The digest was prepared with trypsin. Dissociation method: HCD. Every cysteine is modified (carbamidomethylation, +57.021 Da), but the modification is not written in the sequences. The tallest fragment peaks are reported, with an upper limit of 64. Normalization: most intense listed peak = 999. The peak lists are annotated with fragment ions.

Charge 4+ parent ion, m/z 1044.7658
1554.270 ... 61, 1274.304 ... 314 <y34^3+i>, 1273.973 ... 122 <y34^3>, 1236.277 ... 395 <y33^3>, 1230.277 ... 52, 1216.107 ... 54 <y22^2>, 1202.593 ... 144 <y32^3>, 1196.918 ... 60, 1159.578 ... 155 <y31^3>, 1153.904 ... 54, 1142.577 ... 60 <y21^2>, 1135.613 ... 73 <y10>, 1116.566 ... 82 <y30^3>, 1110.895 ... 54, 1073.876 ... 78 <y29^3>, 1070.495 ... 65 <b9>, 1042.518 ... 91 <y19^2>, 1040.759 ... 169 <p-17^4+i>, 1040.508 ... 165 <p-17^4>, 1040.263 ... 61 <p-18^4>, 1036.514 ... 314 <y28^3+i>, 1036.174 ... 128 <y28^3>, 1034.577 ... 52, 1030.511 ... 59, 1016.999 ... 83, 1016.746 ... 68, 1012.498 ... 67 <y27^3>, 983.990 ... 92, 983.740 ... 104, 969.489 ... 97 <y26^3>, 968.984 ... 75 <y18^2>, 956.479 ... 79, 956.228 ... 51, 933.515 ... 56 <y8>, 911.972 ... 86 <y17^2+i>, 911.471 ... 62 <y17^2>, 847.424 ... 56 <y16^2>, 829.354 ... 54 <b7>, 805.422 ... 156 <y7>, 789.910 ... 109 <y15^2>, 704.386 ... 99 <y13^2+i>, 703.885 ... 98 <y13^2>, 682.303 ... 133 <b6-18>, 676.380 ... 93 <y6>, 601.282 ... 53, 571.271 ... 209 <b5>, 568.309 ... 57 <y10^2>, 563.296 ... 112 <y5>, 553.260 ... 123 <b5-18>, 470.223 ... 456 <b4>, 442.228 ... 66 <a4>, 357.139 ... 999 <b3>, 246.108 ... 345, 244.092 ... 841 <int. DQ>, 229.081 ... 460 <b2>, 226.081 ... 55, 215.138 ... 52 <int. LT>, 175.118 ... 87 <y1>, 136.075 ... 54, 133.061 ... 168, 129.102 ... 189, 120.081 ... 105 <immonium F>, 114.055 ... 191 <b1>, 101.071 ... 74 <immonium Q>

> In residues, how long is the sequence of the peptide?
Peptide length = 37 residues.

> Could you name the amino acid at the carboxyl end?
Arginine (R)

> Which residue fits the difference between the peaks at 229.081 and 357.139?
Between the peaks lies a gap of 128.058, matching glutamine (Q), for which the residue mass is 128.059.

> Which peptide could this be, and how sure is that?
- [+42.0106]-ADQLTEEQIAEFKEAFSLFDKDGDGTITTKELGTVMR, 99%